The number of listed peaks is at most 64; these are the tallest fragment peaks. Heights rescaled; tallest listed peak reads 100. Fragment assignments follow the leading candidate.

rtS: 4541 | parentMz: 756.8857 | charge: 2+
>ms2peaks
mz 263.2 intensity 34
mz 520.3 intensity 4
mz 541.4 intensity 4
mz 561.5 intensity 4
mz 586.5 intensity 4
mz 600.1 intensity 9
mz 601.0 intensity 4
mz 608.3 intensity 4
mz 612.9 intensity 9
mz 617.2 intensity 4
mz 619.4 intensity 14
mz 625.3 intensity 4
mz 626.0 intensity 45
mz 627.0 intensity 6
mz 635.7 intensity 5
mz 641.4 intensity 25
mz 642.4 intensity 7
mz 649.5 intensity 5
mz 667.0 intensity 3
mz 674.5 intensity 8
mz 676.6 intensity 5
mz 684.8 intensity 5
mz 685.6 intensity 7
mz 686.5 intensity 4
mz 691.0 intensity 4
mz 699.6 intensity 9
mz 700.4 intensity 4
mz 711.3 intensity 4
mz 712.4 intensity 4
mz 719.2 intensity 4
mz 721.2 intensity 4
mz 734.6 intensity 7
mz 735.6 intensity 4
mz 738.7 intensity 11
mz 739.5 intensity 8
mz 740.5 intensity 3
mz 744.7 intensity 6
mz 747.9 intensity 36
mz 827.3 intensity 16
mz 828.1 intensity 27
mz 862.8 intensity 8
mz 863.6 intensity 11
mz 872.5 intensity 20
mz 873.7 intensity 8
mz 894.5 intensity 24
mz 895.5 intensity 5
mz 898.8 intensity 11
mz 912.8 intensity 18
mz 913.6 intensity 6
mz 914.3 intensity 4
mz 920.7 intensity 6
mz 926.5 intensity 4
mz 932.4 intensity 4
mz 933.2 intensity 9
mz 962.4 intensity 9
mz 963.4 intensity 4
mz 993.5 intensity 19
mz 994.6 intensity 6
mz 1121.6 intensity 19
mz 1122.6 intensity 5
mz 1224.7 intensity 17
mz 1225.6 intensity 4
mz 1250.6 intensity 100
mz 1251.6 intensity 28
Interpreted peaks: y(2) +PF at 263.2, y(5) +GAE at 520.3, y(6) +V at 619.4, y(9) +PGV at 872.5, y(12) +PRV at 1224.7, y(12)^2 at 612.9, b(5) at 641.4, b(8) +PGV at 894.5, b(9) +V at 993.5, b(11) +GA at 1121.6, b(12) +E at 1250.6, b(12)^2 at 626.0, precursor-18^2 at 747.9, b(5)+i at 642.4, b(8)+i at 895.5, b(9)+i at 994.6, b(11)+i at 1122.6, y(12)+i at 1225.6, b(12)+i at 1251.6
Assignment: C[Carbamidomethyl]QPRVPGVVGAEPF (firm, 99%)
Molecular formula: C67H105N19O19S; Theoretical neutral mass: 1511.7555 Da; Error: +0.9 ppm; Intensity explained: 58%; Source protein: FRAS1-related extracellular matrix protein 2 (FREM2, Q5SZK8); Order taken from the database: C1-Q2, P3-V5, P6-V8, G10-A11, P13-F14

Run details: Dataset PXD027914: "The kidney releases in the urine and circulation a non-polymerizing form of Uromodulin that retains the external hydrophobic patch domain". The material is from Homo sapiens. The sample: method: Orbitrap Fusion Lumos, chymotrypsin digest, CID. Proteolytic enzyme: chymotrypsin. For these spectra the fragmentation method was CID. Fragment tolerance: 0.5 m/z.